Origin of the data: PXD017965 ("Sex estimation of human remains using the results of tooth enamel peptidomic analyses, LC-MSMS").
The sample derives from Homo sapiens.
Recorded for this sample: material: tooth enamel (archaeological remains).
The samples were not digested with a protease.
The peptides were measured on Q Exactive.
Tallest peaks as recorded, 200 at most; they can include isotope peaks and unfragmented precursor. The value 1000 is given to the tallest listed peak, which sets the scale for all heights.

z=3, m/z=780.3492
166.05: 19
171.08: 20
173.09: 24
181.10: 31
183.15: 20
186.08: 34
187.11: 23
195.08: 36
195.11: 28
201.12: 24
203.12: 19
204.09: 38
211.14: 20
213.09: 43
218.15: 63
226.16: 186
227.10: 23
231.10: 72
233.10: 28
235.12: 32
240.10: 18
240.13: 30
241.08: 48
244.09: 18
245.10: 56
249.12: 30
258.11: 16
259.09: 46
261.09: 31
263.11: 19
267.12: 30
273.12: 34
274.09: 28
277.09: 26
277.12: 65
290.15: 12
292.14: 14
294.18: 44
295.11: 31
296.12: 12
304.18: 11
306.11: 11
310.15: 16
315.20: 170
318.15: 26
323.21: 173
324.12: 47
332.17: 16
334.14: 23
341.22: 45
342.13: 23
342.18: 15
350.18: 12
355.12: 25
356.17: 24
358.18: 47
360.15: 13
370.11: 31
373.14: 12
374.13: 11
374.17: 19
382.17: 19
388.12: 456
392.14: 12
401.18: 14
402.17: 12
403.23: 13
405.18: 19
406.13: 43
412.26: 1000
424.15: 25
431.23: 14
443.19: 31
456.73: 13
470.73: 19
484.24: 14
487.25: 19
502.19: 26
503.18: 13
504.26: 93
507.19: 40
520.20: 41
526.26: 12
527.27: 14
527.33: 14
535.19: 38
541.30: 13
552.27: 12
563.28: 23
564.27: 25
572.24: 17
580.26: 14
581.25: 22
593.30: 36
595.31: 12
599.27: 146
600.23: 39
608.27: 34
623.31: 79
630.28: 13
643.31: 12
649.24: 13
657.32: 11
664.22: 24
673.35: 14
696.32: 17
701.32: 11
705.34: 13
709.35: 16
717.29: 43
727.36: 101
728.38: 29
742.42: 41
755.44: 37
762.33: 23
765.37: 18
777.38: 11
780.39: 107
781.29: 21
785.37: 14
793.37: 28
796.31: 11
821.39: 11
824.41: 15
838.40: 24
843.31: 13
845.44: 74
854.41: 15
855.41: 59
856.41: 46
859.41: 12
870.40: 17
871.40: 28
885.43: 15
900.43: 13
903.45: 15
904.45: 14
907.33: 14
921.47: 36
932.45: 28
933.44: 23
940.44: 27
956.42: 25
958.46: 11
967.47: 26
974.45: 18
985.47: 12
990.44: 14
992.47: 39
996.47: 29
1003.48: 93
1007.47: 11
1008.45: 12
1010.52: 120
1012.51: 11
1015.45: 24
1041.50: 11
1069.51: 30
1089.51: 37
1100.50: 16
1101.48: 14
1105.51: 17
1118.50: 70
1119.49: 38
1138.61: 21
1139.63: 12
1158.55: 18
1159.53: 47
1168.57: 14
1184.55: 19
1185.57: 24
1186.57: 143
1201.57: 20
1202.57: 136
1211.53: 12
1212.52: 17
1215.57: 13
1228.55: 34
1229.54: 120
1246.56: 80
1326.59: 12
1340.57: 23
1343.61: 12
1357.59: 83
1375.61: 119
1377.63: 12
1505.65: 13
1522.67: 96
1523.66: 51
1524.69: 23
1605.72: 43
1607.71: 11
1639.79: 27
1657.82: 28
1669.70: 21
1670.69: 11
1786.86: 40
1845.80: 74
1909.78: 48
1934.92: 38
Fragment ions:
ion	m/z
y2	218.15
y3	315.20
y4	412.26
y7	785.37
y9	1010.52
y10	1138.61
y13 2+	765.37
y14	1657.82
y15	1786.86
y18 2+	1105.51
b2	259.09
b3	406.13
y2-NH3	201.12
y14-H2O	1639.79
y16-H2O 2+	958.46
b2-H2O	241.08
b3-CH4SO	342.13
b3-H2O	388.12
b4-H2O	535.19
b5-H2O	664.22
b15-H2O	1909.78
a2	231.10
internal PPK	323.21
internal EQD-H2O	355.12
internal EQD	373.14
internal DFE	392.14
internal FEQ	405.18
internal EM(+15.99)F	424.15
internal PKEE	484.24
internal FEQD	520.20
internal PKEED	599.27
internal PKEEDP	696.32
Shortlist:
* EEM(+15.99)FEQDFEKPKEEDPPKA: probable, 90%
PTMs: oxidation on M3
Formula: C102H151N23O38S
Monoisotopic mass: 2338.0311 Da
Error: -2.3 ppm
Explained intensity: 36%
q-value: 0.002
Protein match: Enamelin (ENAM, Q9NRM1)
Protein positions: 217-235
Protein's organism: Homo sapiens